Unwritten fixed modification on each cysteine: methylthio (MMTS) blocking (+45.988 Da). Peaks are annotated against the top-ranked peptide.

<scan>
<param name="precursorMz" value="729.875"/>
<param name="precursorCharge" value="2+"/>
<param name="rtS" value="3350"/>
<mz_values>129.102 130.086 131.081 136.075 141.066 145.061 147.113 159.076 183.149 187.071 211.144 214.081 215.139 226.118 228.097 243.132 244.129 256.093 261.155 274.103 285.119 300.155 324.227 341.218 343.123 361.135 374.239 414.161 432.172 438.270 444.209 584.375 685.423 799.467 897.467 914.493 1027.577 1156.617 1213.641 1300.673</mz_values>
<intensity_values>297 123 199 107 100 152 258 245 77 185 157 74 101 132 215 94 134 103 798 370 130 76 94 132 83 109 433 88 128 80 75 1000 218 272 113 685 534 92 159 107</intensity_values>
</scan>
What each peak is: y1-H2O = 129.102; y1-NH3 = 130.086; a2 = 131.081; b2-H2O = 141.066; int(SG) = 145.061; y1 = 147.113; b2 = 159.076; int(PI-CO) = 183.149; int(GE) = 187.071; int(PI) = 211.144; int(EL-CO) = 215.139; b3-H2O = 228.097; int(EL) = 243.132; y2-NH3 = 244.129; int(SGE-H2O) = 256.093; y2 = 261.155; int(SGE) = 274.103; b4-H2O = 285.119; int(GEL) = 300.155; int(PII) = 324.227; int(IIN) = 341.218; int(SSGE) = 361.135; y3 = 374.239; b5-H2O = 414.161; b5 = 432.172; int(PIIN) = 438.270; int(LDNT) = 444.209; y5 = 584.375; y6 = 685.423; y7 = 799.467; y8-NH3 = 897.467; y8 = 914.493; y9 = 1027.577; y10 = 1156.617; y11 = 1213.641; y12 = 1300.673
First choice: ASSGELDNTPIINK [very high]
Calculated monoisotopic mass: 1457.7362 Da; Intensity explained: 95%; Backbone bonds with an ion: 11 of 13; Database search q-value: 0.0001; Taxon: Marchantia polymorpha; Stretches of unproven order: A1-S2, P10-I11

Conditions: Taxon: Marchantia polymorpha. Peptides were generated by digestion with trypsin. The measurements used Orbitrap Exploris 480 as the mass spectrometer and HCD for fragmentation.